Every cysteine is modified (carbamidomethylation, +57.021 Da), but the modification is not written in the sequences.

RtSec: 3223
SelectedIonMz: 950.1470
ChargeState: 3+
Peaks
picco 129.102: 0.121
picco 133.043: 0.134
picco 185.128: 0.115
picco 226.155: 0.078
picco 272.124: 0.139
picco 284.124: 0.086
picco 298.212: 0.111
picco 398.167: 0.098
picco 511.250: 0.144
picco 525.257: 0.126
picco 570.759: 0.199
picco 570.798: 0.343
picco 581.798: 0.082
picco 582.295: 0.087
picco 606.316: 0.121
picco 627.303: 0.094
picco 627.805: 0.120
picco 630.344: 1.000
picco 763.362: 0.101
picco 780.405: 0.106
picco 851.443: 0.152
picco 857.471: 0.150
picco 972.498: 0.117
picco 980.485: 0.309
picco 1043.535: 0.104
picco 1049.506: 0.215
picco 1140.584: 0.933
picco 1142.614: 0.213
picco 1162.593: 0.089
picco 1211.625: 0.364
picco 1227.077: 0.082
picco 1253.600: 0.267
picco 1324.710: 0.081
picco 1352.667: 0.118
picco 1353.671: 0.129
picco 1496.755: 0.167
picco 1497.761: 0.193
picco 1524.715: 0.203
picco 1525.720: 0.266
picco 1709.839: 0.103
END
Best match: LALVHDMAECIVGDIAPADNIPKEEK - high, 99%
Elemental formula: C123H202N32O41S2; Intensity explained: 86%; Bond coverage: 15 of 25; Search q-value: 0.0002; Protein: 5'-deoxynucleotidase HDDC2 (HDDC2, Q7Z4H3); Protein positions: 73-98; Species: Homo sapiens; Measured neutral mass: 2847.419 Da
Matched peaks:
630.344,y5
857.471,y7 +NI
972.498,y8 +D
1043.535,y9 +A
1140.584,y10 +P
570.798,y10++
1211.625,y11 +A
606.316,y11++
1324.710,y12 +I
1496.755,y14 +GD
185.128,b2 +LA
298.212,b3 +L
780.405,b7
851.443,b8 +A
980.485,b9 +E
570.759,b10++ +C
1253.600,b11 +I
627.303,b11++
1352.667,b12 +V
1524.715,b14 +GD
129.102,y1-H2O
226.155,PK internal
272.124,VGD internal
284.124,PAD internal
398.167,PADN internal
511.250,PADNI internal
133.043,immonium C(cam)
627.805,b11++ iso1
1353.671,b12 iso1
1497.761,y14 iso1
1525.720,b14 iso1

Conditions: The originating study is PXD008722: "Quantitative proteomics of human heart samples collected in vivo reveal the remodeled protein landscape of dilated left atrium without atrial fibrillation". Species of origin: Homo sapiens. Sample details: material: right atrium biopsy; clinical group: mitral valve regurgitation; fraction: 9. Proteins were subjected to digestion with trypsin. MS instrument: Q Exactive | fragmentation: HCD.